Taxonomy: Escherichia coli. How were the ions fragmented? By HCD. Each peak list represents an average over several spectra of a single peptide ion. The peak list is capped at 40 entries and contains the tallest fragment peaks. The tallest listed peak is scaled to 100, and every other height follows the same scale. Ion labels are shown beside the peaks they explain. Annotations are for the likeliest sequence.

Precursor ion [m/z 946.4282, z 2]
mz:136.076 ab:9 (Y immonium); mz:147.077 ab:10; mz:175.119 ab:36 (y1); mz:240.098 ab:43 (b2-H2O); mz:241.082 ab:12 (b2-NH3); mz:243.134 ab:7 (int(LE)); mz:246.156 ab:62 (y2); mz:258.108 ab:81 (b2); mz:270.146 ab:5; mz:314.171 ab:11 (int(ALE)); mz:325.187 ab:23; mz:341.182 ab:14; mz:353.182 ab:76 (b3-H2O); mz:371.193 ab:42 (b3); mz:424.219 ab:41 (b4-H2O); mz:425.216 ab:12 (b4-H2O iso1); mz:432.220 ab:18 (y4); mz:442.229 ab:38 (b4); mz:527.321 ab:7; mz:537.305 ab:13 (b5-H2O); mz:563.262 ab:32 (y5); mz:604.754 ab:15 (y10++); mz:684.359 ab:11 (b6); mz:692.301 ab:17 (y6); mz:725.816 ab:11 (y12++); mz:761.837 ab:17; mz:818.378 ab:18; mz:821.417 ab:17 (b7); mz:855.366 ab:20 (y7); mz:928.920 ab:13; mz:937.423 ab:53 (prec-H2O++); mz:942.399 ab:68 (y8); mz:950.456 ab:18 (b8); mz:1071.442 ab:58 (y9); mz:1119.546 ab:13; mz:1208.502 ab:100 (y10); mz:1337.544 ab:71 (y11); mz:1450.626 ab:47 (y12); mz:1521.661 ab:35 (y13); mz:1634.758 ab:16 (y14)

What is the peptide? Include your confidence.
EQLALEHESYEMGEAR
Assignment confidence: high